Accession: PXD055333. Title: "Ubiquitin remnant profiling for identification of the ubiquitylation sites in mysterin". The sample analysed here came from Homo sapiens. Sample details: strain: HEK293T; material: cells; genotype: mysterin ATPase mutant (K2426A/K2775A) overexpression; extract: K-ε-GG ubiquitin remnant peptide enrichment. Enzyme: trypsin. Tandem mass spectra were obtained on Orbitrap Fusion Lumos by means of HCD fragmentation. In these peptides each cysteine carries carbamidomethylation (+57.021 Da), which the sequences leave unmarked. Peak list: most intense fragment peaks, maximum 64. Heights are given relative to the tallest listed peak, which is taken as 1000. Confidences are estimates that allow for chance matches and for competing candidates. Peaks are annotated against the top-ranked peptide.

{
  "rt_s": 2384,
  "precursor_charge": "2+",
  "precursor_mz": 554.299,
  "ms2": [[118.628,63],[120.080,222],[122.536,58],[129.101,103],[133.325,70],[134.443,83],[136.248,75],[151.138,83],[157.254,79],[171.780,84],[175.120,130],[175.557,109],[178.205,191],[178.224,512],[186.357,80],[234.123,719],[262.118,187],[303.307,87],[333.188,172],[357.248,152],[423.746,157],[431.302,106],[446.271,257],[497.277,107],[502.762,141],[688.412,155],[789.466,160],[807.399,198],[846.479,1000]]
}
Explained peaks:
120.080	immonium F
175.120	y1
234.123	a2
262.118	b2
333.188	y3
423.746	y7²⁺
446.271	y4
497.277	y8²⁺
688.412	y5
789.466	y6
846.479	y7
Candidates:
  NFGTK[GG]ISAR: almost certain, 99%
PTMs: a diglycine remnant of ubiquitin on K5
Monoisotopic mass: 1106.5833 Da
Matched intensity: 59%
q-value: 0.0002
Observed mass: 1106.583 Da